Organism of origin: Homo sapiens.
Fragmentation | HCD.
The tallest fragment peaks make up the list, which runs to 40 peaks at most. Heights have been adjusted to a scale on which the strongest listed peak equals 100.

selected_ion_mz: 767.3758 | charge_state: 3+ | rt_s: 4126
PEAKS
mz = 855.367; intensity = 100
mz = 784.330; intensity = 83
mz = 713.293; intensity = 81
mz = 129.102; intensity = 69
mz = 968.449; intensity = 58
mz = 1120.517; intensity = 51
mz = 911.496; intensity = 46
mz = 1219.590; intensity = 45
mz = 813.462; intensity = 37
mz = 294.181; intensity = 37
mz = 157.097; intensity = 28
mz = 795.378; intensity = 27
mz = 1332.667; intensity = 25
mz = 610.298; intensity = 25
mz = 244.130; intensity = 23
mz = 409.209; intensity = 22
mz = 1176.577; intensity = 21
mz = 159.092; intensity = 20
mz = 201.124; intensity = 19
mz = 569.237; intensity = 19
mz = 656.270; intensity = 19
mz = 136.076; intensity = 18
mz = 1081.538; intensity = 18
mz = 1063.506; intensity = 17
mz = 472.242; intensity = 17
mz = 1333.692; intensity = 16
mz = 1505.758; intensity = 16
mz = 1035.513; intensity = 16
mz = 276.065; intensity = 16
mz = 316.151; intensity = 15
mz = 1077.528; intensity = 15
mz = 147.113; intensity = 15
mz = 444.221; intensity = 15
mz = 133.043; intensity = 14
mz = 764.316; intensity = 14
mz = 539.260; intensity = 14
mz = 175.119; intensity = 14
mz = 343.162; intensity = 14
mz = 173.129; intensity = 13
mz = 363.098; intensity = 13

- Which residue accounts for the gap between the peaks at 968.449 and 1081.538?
  The step is 113.089; leucine or isoleucine (L/I) has residue mass 113.084 and matches it.

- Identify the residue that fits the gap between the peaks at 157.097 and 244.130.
  The peaks are 87.033 apart, matching serine (S) with residue mass 87.032.

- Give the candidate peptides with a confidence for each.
  * (carb)-LSLDWHPNNVLLAAGSC(cam)DFK [very strong, 99%]

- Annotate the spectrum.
  855.367 y8
784.330 y7
713.293 y6
129.102 a1
968.449 y9
1120.517 b9
1219.590 b10
294.181 y2
157.097 b1
795.378 b6
1332.667 b11
610.298 b10++
244.130 b2
409.209 y3
159.092 imm. W
201.124 internal SL
569.237 y4
656.270 y5
1081.538 y10
472.242 b4
1505.758 y14
276.065 internal C(cam)D
316.151 internal SLD
147.113 y1
133.043 imm. C(cam)
173.129 internal SL-CO
363.098 internal SC(cam)D